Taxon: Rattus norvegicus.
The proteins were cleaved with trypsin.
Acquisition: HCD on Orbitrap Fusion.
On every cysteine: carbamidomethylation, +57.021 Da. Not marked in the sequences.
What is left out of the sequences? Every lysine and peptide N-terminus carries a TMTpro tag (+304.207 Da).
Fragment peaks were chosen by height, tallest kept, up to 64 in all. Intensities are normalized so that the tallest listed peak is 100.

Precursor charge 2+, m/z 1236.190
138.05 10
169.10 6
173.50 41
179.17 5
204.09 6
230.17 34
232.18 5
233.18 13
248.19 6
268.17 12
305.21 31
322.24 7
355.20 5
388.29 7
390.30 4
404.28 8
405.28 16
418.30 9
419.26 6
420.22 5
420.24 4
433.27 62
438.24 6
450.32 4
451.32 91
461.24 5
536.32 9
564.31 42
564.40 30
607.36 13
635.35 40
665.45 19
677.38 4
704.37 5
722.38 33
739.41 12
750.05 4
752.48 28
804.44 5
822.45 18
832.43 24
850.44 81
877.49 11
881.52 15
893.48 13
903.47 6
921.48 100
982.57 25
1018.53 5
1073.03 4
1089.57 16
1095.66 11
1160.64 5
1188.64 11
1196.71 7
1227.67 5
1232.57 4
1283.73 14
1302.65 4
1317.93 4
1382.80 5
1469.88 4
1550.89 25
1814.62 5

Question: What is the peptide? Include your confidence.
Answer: QMASQAPAVSTLTESTLK - 99%

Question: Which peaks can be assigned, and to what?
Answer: 451.32 y1+ | 564.40 y2+ | 665.45 y3+ | 752.48 y4+ | 881.52 y5+ | 982.57 y6+ | 1095.66 y7+ | 1196.71 y8+ | 1283.73 y9+ | 1382.80 y10+ | 1550.89 y12+ | 433.27 b1+ | 564.31 b2+ | 635.35 b3+ | 722.38 b4+ | 850.44 b5+ | 921.48 b6+ | 1018.53 b7+ | 1089.57 b8+ | 1188.64 b9+ | 704.37 b4-H2O+ | 832.43 b5-H2O+ | 903.47 b6-H2O+ | 405.28 a1+ | 536.32 a2+ | 607.36 a3+ | 822.45 a5+ | 893.48 a6+ | 1160.64 a9+ | 1227.67 precursor-NH3++ | 169.10 internal-AP | 268.17 internal-PAV | 355.20 internal-PAVS | 305.21 intact tag

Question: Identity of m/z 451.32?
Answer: The peak at m/z 451.32 belongs to y1+, i.e. the last residue (K), charge 1+.

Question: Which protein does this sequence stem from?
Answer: Nucleoporin 214 (Nup214, D4ACK1), residues 1169 to 1186.

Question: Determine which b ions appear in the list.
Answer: b1, b2, b3, b4, b5, b6, b7, b8 and b9.